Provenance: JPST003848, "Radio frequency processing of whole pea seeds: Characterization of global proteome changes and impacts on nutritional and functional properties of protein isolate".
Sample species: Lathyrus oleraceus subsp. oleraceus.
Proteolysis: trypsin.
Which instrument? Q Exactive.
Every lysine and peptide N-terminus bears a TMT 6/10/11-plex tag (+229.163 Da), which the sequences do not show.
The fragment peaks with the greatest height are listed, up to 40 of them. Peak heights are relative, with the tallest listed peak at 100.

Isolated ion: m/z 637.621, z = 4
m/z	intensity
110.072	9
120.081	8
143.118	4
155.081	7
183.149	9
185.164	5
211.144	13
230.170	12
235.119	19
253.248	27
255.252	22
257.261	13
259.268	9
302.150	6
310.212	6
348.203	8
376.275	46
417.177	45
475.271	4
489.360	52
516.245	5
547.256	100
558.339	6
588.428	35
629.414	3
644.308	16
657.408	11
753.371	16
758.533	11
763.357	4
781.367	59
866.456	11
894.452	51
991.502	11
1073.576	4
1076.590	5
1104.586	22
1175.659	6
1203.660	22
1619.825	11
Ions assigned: 110.07 immonium H | 120.08 immonium F | 155.08 int(PG) | 183.15 int(LP-CO) | 211.14 int(LP) | 230.17 cleaved tag | 235.12 int(PH) | 302.15 int(PGF) | 310.21 int(PIV) | 348.20 int(PHL) | 376.28 y1 | 417.18 int(PGFD) | 489.36 y2 | 516.25 int(PGFDV) | 547.26 b3 | 558.34 int(PHLPI) | 588.43 y3 | 644.31 b4 | 657.41 int(PHLPIV) | 753.37 a5 | 758.53 y5 | 763.36 b5-H2O | 781.37 b5 | 866.46 a6 | 894.45 b6 | 991.50 b7 | 1076.59 a8 | 1104.59 b8 | 1175.66 a9 | 1203.66 b9 | 1619.83 b13
Rank 1: DSDPHLPIVPGFDVAGIVIK, probability 99%
Intensity explained: 88%; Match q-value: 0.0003; From protein: Enoyl reductase (ER) domain-containing protein (KIW84_012628, A0A9D5BI80); Residues the ladder does not order: D1-D3, P10-D13, V14-A15, G16-I17